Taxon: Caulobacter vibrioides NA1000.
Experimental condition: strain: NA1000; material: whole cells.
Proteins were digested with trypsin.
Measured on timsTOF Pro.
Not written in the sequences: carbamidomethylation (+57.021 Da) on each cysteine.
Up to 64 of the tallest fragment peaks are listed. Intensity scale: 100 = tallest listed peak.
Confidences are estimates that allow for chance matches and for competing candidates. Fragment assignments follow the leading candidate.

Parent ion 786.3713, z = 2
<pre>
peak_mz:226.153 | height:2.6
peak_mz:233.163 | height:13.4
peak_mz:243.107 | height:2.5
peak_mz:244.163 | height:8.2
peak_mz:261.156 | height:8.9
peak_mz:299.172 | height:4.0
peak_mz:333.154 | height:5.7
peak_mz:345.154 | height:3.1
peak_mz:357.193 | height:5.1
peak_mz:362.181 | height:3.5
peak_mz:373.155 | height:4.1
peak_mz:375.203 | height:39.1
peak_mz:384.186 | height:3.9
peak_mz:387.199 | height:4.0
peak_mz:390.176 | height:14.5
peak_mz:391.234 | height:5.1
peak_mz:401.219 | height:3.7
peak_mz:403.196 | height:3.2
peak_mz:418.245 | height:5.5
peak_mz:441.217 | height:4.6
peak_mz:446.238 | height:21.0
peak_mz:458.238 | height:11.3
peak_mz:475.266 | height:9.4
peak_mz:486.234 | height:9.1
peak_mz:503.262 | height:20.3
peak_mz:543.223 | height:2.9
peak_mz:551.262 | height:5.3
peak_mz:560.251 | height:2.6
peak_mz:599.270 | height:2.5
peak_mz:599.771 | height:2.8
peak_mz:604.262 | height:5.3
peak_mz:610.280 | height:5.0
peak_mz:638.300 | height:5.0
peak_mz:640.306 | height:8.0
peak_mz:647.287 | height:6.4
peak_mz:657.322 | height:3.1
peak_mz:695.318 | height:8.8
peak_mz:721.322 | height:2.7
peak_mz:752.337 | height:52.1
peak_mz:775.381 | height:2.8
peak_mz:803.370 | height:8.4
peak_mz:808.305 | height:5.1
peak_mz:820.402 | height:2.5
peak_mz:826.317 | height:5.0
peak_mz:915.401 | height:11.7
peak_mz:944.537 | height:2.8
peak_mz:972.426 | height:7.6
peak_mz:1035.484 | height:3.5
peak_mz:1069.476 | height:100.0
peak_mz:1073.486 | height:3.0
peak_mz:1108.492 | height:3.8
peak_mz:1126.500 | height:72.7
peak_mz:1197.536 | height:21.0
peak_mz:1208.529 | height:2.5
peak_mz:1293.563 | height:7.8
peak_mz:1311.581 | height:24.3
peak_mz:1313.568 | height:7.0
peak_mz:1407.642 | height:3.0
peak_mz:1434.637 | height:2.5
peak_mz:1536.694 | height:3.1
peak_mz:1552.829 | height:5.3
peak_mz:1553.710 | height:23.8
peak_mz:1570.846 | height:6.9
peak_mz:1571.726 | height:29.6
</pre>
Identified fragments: 226.153: y2-H2O; 233.163: a2; 243.107: internal NAG; 244.163: y2; 261.156: b2; 299.172: internal LNA; 357.193: b3-H2O; 375.203: b3; 391.234: y3; 418.245: a4; 446.238: b4; 475.266: a5; 486.234: b5-NH3; 503.262: b5; 551.262: y4; 599.270: y12++; 599.771: y12++ M+1; 638.300: y5; 640.306: b7-NH3; 647.287: y13-H2O++; 695.318: y6; 752.337: y7; 803.370: b8-NH3; 820.402: b8; 915.401: y8; 972.426: y9; 1069.476: y10; 1108.492: y11-H2O; 1126.500: y11; 1197.536: y12; 1293.563: y13-H2O; 1311.581: y13; 1571.726: p
Peptide call: FLNAGPGYGGSCFPK
Confidence in the match: 0.99
Next best: n/a
Mods: only the fixed ones
Calculated monoisotopic mass: 1570.7238 Da
Error: +2.7 ppm
Share of listed intensity explained: 77%
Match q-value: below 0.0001
Residues whose order the peaks leave open: F1-L2, P14-K15